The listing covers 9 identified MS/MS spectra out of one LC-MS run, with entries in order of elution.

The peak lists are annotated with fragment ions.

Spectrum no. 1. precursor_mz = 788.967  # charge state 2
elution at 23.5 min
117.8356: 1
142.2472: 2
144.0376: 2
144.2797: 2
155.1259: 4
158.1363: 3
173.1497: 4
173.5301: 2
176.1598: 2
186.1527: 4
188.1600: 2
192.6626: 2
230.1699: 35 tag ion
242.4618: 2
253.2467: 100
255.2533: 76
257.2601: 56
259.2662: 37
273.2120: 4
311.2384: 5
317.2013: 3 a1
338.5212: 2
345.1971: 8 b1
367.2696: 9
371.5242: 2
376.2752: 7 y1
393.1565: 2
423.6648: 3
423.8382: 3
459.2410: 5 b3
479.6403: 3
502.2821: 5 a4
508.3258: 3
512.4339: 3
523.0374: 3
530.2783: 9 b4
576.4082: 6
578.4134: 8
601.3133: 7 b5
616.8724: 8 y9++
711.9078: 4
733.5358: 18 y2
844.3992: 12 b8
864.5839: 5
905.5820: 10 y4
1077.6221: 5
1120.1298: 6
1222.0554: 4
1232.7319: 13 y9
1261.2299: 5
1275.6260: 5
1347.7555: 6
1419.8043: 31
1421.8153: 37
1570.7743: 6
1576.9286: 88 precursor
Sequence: [TMT6plex]-DGGAAAGDK[TMT6plex]K[TMT6plex], 0.90
Molecular formula: C59[13C]12H120N15[15N]3O21; Intensity explained: 33%; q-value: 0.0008; Precursor neutral mass: 1575.919 Da; Residues the ladder does not order: G7-D8

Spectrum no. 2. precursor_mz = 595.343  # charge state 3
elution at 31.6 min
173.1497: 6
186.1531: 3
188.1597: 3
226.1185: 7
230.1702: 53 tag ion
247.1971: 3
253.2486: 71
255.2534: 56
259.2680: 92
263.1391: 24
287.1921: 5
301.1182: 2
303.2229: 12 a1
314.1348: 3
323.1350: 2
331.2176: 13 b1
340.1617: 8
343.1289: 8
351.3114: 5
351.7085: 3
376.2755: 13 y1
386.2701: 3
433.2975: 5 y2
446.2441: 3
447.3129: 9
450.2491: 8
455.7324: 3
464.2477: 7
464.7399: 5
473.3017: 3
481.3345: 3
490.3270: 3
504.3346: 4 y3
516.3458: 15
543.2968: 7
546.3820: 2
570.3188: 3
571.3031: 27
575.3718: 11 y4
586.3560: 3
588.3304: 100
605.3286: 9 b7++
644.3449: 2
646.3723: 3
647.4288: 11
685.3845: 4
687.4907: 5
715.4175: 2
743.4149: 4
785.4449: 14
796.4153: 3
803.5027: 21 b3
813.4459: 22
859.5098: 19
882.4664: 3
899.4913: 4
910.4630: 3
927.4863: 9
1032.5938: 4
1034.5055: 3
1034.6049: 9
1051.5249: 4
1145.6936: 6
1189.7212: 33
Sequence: [TMT6plex]-TK[TMT6plex]DYAGDAAGK[TMT6plex], 0.90
Molecular formula: C70[13C]12H133N16[15N]3O24; Intensity explained: 17%; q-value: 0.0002; Protein's organism: Pisum sativum; Precursor neutral mass: 1783.007 Da; Residues the ladder does not order: K2-D3, Y4-D7

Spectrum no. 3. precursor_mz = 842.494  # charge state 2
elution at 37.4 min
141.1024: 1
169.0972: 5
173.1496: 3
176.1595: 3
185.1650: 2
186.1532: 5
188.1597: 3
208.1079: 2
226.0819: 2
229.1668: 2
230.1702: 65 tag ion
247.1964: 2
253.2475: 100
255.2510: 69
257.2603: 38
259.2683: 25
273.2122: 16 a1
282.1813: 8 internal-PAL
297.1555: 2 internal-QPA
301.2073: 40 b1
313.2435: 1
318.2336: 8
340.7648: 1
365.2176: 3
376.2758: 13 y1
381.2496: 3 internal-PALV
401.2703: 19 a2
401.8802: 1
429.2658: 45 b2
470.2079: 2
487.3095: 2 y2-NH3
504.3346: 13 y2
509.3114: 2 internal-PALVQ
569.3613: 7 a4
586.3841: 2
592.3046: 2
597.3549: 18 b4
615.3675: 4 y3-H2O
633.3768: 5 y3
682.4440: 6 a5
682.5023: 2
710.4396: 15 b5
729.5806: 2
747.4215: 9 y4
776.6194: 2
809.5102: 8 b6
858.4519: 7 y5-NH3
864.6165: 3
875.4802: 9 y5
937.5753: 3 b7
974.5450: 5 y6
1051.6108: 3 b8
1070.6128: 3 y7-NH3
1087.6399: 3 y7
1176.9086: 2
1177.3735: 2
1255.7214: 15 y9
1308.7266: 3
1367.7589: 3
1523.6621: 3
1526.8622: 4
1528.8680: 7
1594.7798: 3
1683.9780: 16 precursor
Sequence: [TMT6plex]-AQPALVQNEQK[TMT6plex], 0.99
Molecular formula: C68[13C]8H128N18[15N]2O22; Intensity explained: 53%; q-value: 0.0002; Protein's organism: Pisum sativum; Precursor neutral mass: 1682.973 Da; Residues the ladder does not order: P3-A4

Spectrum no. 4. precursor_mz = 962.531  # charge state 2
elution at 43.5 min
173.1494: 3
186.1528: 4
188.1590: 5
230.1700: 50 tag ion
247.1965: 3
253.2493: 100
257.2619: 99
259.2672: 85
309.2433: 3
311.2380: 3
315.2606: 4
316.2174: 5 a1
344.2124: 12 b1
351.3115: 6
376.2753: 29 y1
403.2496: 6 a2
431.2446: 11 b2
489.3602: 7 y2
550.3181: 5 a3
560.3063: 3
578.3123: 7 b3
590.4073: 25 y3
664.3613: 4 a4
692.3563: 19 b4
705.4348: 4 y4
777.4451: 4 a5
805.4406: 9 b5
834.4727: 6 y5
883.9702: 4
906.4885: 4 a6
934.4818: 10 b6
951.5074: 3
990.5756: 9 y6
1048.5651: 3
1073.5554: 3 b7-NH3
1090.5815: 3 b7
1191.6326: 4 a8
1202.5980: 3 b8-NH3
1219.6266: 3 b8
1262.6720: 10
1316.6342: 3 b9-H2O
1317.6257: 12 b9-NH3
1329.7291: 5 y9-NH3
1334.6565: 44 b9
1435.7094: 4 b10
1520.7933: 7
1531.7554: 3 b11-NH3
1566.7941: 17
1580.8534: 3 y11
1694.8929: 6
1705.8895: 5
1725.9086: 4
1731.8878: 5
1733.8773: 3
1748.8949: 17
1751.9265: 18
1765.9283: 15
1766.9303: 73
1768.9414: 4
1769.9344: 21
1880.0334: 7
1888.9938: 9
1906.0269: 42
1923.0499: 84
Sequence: [TMT6plex]-NSFNLEREDTIK[TMT6plex], 0.99
Molecular formula: C78[13C]8H140N20[15N]2O27; Intensity explained: 32%; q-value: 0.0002; Protein's organism: Pisum sativum; Precursor neutral mass: 1923.047 Da; Residues the ladder does not order: none

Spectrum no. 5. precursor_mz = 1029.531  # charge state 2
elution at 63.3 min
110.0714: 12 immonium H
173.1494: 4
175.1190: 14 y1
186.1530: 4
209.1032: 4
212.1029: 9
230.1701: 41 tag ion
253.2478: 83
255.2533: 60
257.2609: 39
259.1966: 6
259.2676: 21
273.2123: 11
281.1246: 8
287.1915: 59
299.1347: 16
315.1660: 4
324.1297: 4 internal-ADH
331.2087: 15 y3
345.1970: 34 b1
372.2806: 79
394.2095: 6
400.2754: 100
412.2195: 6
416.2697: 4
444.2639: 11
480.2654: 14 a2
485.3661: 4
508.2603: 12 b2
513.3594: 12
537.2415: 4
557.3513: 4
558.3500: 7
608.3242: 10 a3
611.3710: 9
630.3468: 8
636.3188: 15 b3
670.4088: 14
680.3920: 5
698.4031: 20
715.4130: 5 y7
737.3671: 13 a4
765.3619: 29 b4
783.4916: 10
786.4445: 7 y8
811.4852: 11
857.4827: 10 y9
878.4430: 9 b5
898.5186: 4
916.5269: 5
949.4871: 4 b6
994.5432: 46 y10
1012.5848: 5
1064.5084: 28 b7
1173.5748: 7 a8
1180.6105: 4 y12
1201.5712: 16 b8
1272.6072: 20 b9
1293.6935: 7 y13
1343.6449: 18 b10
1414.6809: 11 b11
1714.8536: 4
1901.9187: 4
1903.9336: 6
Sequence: [TMT6plex]-DYQEIADHAAAALEGVR, 0.99
Molecular formula: C86[13C]4H141N24[15N]O30; Intensity explained: 38%; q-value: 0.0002; Protein's organism: Pisum sativum; Precursor neutral mass: 2057.047 Da; Residues the ladder does not order: A12-E14, G15-V16

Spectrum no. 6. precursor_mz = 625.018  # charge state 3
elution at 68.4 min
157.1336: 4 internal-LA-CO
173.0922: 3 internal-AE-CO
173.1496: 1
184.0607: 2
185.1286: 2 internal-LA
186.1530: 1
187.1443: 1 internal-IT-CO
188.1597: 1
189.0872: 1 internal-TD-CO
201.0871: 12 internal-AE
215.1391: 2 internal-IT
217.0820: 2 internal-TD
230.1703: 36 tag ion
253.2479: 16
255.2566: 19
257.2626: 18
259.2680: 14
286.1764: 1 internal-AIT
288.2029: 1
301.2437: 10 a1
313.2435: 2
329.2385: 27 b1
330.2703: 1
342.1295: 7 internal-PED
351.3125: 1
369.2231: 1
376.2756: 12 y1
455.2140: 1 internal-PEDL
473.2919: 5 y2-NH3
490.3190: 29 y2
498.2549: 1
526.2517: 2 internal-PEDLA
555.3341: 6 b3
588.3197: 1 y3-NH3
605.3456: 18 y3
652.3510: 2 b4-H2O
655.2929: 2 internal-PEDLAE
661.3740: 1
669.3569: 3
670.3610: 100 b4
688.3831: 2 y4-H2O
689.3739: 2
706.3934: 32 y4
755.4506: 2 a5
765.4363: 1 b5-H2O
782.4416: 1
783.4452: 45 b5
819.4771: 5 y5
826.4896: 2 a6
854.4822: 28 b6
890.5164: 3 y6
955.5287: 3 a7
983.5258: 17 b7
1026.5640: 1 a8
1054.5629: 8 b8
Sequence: [TMT6plex]-VPEDLAEAITDNK[TMT6plex], 0.99
Molecular formula: C76[13C]8H139N17[15N]2O28; Intensity explained: 83%; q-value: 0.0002; Protein's organism: Pisum sativum; Precursor neutral mass: 1872.032 Da; Residues the ladder does not order: P2-E3

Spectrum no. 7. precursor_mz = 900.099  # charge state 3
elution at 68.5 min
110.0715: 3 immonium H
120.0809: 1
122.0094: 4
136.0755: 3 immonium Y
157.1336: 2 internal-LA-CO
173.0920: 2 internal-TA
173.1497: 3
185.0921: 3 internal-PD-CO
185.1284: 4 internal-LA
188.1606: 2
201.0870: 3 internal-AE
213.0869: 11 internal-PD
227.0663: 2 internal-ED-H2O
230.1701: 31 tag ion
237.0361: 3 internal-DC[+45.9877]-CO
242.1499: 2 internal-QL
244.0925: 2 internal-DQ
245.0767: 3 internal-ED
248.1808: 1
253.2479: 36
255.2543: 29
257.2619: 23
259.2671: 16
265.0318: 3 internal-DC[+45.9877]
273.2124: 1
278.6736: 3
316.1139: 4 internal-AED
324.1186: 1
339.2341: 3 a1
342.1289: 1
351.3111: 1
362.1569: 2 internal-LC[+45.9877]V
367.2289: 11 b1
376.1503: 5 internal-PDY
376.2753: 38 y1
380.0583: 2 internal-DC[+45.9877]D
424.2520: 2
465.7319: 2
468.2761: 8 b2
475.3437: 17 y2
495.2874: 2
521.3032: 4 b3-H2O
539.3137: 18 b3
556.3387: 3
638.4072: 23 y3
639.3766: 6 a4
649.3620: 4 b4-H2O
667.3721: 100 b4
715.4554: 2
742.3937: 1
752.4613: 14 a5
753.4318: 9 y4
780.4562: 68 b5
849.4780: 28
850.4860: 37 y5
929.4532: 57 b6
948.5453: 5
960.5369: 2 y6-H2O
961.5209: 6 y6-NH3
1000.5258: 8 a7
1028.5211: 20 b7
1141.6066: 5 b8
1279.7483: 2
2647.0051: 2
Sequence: [+229.1629]-HTAQLC[+45.9877]VLAEDC[+45.9877]DQPDYVK[+229.1629], 0.90
Precursor neutral mass: 2697.275 Da

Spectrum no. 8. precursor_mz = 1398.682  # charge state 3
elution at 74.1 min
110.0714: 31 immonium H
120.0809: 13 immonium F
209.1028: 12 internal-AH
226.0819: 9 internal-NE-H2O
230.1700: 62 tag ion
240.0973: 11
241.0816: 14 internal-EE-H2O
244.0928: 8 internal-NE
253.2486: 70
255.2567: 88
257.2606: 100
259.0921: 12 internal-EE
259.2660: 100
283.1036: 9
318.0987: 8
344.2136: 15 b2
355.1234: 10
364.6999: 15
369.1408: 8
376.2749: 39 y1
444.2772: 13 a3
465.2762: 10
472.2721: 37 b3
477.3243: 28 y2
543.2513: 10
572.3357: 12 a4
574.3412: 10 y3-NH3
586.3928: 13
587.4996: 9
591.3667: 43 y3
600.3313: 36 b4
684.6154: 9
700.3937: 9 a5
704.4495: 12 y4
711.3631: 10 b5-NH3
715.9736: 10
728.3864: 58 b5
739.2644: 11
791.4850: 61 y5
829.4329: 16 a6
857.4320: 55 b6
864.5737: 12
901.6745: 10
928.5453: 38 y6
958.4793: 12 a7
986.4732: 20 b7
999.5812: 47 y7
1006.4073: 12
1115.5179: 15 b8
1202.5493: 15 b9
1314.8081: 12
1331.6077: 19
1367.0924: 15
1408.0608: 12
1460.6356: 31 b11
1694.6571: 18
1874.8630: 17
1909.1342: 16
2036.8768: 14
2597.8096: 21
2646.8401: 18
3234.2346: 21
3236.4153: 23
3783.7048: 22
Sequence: [TMT6plex]-GGQQQEEESEEQNEGNSVLSGFNVEFLAHSLNTK[TMT6plex], 0.99
Molecular formula: C172[13C]8H279N47[15N]2O66; Intensity explained: 51%; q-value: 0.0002; Precursor neutral mass: 4193.024 Da; Residues the ladder does not order: G1-G2, Q12-L27

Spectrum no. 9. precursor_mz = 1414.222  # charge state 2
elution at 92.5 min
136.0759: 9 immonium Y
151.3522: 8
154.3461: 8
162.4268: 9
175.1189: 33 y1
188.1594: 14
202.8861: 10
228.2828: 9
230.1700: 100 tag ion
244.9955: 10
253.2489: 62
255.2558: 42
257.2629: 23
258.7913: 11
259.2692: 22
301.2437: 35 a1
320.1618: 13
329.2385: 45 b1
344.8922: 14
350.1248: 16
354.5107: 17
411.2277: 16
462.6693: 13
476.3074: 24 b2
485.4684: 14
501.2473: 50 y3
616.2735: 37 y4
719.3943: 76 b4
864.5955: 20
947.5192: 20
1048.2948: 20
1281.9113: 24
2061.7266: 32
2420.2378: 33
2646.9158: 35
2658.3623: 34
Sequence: [TMT6plex]-VFQDLNVGIVLDEGLASPDDYYR, 0.90
Molecular formula: C125[13C]4H196N29[15N]O41; Intensity explained: 43%; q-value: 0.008; Precursor neutral mass: 2826.429 Da; Residues the ladder does not order: Q3-D4, L5-D19

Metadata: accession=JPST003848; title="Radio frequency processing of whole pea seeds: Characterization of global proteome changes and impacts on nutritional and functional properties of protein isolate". Species sampled: Lathyrus oleraceus subsp. oleraceus. Sample conditions: material: seed protein isolate. The proteins had been digested by trypsin. Run on Q Exactive.